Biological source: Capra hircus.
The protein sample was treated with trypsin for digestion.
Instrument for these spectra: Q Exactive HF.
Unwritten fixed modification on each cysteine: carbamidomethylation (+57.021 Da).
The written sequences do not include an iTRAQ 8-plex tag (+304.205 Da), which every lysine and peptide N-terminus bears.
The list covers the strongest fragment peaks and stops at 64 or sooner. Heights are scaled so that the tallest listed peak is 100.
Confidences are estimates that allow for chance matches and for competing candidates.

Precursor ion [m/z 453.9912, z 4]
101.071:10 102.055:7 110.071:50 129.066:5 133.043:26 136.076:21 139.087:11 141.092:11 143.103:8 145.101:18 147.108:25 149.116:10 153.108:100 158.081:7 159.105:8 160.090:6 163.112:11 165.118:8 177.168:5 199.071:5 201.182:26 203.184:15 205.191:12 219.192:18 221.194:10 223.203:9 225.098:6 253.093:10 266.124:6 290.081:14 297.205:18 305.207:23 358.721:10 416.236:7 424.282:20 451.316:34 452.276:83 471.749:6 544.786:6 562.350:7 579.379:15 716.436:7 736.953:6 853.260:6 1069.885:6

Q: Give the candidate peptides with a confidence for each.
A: FICEQDHQK
Conf.: 0.99
Alternatives: none in contention

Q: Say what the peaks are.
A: 101.071 imm(Q), 102.055 imm(E), 110.071 imm(H), 133.043 imm(C(cam)), 358.721 y3++, 416.236 y4++, 424.282 a1, 451.316 y1, 452.276 b1, 471.749 y5-NH3++, 544.786 y6++, 562.350 y2-NH3, 579.379 y2, 716.436 y3

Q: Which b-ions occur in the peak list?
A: b1.